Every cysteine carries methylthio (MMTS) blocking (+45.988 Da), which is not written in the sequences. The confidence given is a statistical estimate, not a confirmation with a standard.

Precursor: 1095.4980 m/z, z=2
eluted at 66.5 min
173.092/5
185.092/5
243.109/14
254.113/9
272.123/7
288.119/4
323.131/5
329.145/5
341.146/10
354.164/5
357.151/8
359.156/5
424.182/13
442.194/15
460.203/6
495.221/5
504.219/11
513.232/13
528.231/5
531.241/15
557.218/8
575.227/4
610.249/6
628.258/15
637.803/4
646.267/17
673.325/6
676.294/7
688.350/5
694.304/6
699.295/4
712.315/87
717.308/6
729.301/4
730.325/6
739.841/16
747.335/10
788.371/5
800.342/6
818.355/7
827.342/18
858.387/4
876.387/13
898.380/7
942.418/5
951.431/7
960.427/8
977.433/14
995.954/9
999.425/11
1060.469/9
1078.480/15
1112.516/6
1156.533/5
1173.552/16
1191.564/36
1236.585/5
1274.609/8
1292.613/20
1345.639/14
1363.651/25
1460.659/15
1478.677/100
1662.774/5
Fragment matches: no ion series assigned
Possible sequences: no reliable match
Neutral mass: 2188.981 Da

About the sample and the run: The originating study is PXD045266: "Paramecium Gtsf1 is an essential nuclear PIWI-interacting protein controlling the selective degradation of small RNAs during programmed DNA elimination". organism=Paramecium triaurelia. Recorded for this sample: strain: 51; material: whole cells; time: about 1.5 h before onset of autogamy; extract: anti-FLAG immunoprecipitation. The protein sample was treated with trypsin for digestion. Acquisition instrument: LTQ Orbitrap Elite.